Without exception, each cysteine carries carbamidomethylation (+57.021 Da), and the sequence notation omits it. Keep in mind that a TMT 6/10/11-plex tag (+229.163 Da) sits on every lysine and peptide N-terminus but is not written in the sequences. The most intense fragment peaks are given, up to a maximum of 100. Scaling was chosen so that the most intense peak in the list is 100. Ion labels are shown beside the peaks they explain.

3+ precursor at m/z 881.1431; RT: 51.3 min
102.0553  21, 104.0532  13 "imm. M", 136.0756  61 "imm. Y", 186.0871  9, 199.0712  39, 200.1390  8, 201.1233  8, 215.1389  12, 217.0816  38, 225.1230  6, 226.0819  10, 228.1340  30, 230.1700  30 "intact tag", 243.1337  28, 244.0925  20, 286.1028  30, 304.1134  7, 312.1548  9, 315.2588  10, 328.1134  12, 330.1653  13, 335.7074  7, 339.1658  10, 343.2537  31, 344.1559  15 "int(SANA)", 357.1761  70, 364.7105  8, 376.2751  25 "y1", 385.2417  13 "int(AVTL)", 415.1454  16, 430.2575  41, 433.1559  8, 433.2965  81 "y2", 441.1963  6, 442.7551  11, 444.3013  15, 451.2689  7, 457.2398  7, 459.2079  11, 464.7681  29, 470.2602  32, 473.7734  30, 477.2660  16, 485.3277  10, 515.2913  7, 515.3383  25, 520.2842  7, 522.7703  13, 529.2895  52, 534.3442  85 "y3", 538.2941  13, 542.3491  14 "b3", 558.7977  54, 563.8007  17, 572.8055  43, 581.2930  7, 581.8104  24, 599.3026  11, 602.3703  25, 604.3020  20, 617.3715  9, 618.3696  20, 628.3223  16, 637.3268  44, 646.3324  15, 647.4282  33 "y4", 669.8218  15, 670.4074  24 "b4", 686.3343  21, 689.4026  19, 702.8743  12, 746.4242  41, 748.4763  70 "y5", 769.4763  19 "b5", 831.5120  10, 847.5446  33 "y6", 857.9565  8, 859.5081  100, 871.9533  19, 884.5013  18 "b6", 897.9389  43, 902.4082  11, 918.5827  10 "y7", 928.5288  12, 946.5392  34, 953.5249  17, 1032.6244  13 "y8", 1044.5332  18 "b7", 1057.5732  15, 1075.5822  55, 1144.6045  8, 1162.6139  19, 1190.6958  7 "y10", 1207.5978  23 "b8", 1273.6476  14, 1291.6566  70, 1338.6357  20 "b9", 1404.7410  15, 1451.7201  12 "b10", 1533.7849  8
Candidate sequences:
1. QALQVDCYMLSANAVTLTGK (99%)
Mods: only the fixed ones
Molecular formula: C109[13C]8H195N27[15N]2O35S2
Monoisotopic mass: 2640.4021 Da
Mass error: +2.0 ppm
Matched intensity: 28%
Backbone bonds with an ion: 16 of 19
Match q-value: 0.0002

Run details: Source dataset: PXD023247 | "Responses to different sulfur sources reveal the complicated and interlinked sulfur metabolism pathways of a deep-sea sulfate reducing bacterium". The sample was prepared from Oceanidesulfovibrio marinus. Recorded for this sample: run type: fraction series; strain: CS1; material: cells. Digested with trypsin. The spectra come from Q Exactive Plus, and fragmentation was by HCD.